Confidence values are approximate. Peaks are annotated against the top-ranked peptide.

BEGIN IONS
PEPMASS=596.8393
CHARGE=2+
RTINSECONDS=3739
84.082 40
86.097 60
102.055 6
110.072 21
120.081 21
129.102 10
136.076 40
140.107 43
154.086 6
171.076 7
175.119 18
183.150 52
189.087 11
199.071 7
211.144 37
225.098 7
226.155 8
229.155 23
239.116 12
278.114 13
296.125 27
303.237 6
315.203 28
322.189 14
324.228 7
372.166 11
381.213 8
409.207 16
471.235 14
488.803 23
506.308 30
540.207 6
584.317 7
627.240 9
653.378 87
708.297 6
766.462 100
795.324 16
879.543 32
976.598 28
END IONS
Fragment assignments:
mz,ion
86.10,L/I immonium
102.06,a_1
120.08,F immonium
175.12,y_1
183.15,PL-CO internal
189.09,a_2
199.07,b_2-H2O
211.14,PL internal
296.13,b_3-H2O
322.19,y_2
324.23,PLL internal
409.21,b_4-H2O
488.80,y_7^2+
506.31,y_3
653.38,y_4
766.46,y_5
879.54,y_6
976.60,y_7
Sequence: ESPLLFK(prop)FR (very likely)
Modified residues: propionylation on K7 | Formula: C58H89N13O14 | Mass error: -1.0 ppm | Organism: Homo sapiens

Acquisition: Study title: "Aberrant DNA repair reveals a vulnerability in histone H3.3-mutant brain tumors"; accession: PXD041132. The sample is from Homo sapiens. Proteins were digested with trypsin. The fragmentation method was HCD, and the measurements were made on Q Exactive HF.